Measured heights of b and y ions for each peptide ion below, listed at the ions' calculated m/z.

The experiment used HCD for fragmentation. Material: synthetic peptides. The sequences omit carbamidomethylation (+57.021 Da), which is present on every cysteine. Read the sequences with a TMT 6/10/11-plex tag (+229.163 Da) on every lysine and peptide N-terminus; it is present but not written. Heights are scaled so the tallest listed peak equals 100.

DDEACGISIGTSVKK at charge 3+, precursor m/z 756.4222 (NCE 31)
904.521 100 [y13^2]
1077.703 92 [y6]
539.355 82 [y6^2]
639.413 80 [y8^2]
460.224 78 [b2]
877.356 70 [b6]
376.276 69 [y1]
990.440 65 [b7]
840.000 59 [y12^2]
946.495 52 [b14^2]
1077.472 49 [b8]
589.267 46 [b3]
962.035 45 [y14^2]
733.534 42 [y2]
820.334 42 [b5]
919.634 41 [y4]
595.897 40 [y7^2]
804.481 40 [y11^2]
1277.819 39 [y8]
460.321 36 [y4^2]
724.466 36 [y10^2]
345.197 34 [b1]
660.304 34 [b4]
510.845 33 [y5^2]
832.602 19 [y3]
416.805 17 [y3^2]
1020.682 17 [y5]
367.270 14 [y2^2]
695.955 12 [y9^2]
1190.787 12 [y7]
1247.578 12 [b10]
1348.625 8 [b11]

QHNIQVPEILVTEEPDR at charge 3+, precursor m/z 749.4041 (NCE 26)
425.740 100 [b5^2]
475.274 69 [b6^2]
949.542 40 [b6]
649.335 35 [y11^2]
1297.663 33 [y11]
746.332 25 [y6]
644.864 21 [b9^2]
845.400 21 [y7]
361.711 19 [b4^2]
588.322 19 [b8^2]
701.406 17 [b10^2]
958.484 17 [y8]
850.473 12 [b5]
722.415 10 [b4]
305.169 8 [b3^2]
387.199 6 [y3]
1071.568 6 [y9]
495.288 4 [b2]
516.241 4 [y4]
609.331 4 [b3]
645.284 4 [y5]
750.940 4 [b11^2]
175.119 2 [y1]
698.870 2 [y12^2]
1200.611 2 [y10]
1396.732 2 [y12]

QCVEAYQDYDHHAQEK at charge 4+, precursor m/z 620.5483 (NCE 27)
686.328 100 [y9^2]
817.408 67 [b5]
750.357 62 [y10^2]
746.370 48 [b4]
554.929 43 [y11^3]
831.889 43 [y11^2]
628.815 38 [y8^2]
518.259 33 [b2]
617.328 33 [b3]
489.770 29 [y6^2]
867.408 29 [y12^2]
578.608 24 [y12^3]
500.574 19 [y10^3]
547.283 14 [y7^2]
376.276 10 [y1]
421.240 10 [y5^2]
505.318 10 [y2]
633.377 10 [y3]
704.414 10 [y4]
931.929 10 [y13^2]
980.471 10 [b6]
358.229 5 [b1]
419.546 5 [y8^3]
457.888 5 [y9^3]
981.463 5 [y14^2]

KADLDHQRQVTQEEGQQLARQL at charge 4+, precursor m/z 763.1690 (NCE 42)
501.305 100 [b5^2]
387.250 90 [b3^2]
487.299 43 [y4]
913.521 36 [y8]
600.383 29 [y5]
728.441 29 [y6]
1001.603 26 [b5]
569.835 21 [b6^2]
773.492 20 [b3]
587.428 18 [b1]
670.037 18 [b13^3]
633.864 17 [b7^2]
1025.033 17 [y17^2]
627.023 16 [b12^3]
474.945 15 [b8^3]
1042.564 14 [y9]
584.337 13 [b11^3]
416.262 12 [y3]
294.218 11 [b1^2]
517.632 11 [b9^3]
856.500 11 [y7]
711.915 10 [b8^2]
1171.607 9 [y10]
132.102 8 [y1]
260.160 7 [y2]
550.654 7 [b10^3]
443.792 6 [b4^2]
750.394 6 [y13^2]
1069.074 6 [b14^2]
329.736 5 [b2^2]
713.052 5 [b14^3]
774.745 5 [b16^3]
1400.713 5 [y12]
422.912 4 [b7^3]

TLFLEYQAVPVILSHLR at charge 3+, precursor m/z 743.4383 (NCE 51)
591.370 100 [b3]
444.302 64 [b2]
833.497 61 [b5]
704.454 51 [b4]
331.218 41 [b1]
175.119 19 [y1]
934.583 16 [y8]
738.462 9 [y6]
512.294 8 [y4]
625.378 8 [y5]
288.203 6 [y2]
425.262 5 [y3]
837.531 4 [y7]
996.560 4 [b6]
1124.619 1 [b7]

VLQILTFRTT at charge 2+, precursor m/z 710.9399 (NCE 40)
570.381 100 [b3]
329.239 78 [b1]
683.465 67 [b4]
442.323 42 [b2]
796.549 30 [b5]
1092.641 30 [y9]
600.887 18 [b8^2]
979.557 16 [y8]
897.597 14 [b6]
738.414 13 [y6]
851.499 11 [y7]
625.330 8 [y5]
524.283 7 [y4]
377.214 6 [y3]
651.411 4 [b9^2]
1044.666 4 [b7]
120.066 3 [y1]
221.113 3 [y2]
1200.767 3 [b8]

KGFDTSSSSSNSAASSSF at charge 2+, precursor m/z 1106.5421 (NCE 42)
906.545 100 [b4]
778.901 82 [b11^2]
587.428 66 [b1]
678.364 52 [b9^2]
166.086 48 [y1]
253.118 48 [y2]
721.880 41 [b10^2]
822.417 27 [b12^2]
644.450 16 [b2]
1007.593 16 [b5]
791.518 11 [b3]
1094.625 11 [b6]
1181.657 11 [b7]
1268.689 9 [b8]
1556.796 9 [b11]
1355.721 7 [b9]

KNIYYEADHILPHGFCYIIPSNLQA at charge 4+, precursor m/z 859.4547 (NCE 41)
728.398 100 [b8^2]
796.927 68 [b9^2]
910.011 33 [b11^2]
853.469 29 [b10^2]
531.621 21 [b9^3]
635.366 18 [b6^2]
407.781 13 [b3^2]
806.421 13 [b16^3]
1455.788 13 [b8]
704.054 12 [b14^3]
489.313 11 [b4^2]
753.077 11 [b15^3]
218.114 9 [y2]
569.315 9 [b10^3]
570.845 8 [b5^2]
607.010 8 [b11^3]
670.884 7 [b7^2]
685.047 6 [b13^3]
351.239 5 [b2^2]
629.325 4 [y6]
860.775 4 [b17^3]
977.618 4 [b4]
1269.724 4 [b6]
587.428 3 [b1]
701.471 3 [b2]
814.555 3 [b3]
294.218 2 [b1^2]
1592.847 2 [b9]